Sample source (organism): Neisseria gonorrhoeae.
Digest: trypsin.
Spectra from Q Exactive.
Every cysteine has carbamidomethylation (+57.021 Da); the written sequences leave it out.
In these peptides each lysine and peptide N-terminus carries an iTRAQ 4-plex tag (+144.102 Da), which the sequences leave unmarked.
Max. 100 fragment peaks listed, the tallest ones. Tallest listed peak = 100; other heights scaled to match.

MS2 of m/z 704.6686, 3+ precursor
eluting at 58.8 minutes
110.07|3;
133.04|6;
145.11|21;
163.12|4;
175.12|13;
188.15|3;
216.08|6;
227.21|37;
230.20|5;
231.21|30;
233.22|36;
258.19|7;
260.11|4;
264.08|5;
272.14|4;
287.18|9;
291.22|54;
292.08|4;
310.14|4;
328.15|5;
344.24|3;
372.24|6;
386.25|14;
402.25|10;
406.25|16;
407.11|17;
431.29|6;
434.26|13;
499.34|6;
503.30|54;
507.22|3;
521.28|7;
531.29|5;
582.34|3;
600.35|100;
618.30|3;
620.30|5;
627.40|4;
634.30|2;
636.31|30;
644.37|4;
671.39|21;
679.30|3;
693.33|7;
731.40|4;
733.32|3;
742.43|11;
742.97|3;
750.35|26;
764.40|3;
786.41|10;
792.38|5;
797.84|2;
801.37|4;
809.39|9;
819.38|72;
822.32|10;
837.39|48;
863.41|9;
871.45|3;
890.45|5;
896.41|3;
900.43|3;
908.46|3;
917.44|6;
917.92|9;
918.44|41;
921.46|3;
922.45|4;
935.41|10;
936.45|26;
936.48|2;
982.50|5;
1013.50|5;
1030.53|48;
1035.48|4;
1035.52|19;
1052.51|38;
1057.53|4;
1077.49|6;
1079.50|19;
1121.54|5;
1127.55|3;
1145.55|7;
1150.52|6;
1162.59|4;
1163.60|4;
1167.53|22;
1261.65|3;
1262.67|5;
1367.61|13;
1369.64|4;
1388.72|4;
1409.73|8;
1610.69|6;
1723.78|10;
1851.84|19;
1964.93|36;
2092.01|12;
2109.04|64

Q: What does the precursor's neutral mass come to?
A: The neutral mass is 2110.984 Da, from (m/z − 1.00728) × 3.

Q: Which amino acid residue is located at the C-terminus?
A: The residue is lysine (K).

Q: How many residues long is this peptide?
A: 18 residues in total.

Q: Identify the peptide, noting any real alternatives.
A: AAFSDGGSVVCMDAPPDK
Estimated confidence: 99%

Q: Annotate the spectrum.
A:
* 133.04 = imm(C(cam))
* 145.11 = tag ion
* 188.15 = a1
* 260.11 = internal VC
* 264.08 = internal CM-CO
* 287.18 = b2
* 291.22 = y1
* 292.08 = internal CM
* 310.14 = internal PPD
* 407.11 = internal CMD
* 503.30 = y3
* 521.28 = b4
* 582.34 = y4-H2O
* 600.35 = y4
* 618.30 = b5-H2O
* 636.31 = b5
* 671.39 = y5
* 693.33 = b6
* 750.35 = b7
* 786.41 = y6
* 809.39 = a8
* 819.38 = b8-H2O
* 837.39 = b8
* 900.43 = y7-NH3
* 908.46 = a9
* 917.44 = y7
* 918.44 = b9-H2O
* 936.45 = b9
* 1035.52 = b10
* 1077.49 = y8

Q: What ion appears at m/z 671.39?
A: That's y5 at m/z 671.39, in other words the last 5 residues (APPDK), charge 1+.

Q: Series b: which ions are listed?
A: b2, b4, b5, b6, b7, b8, b9 and b10.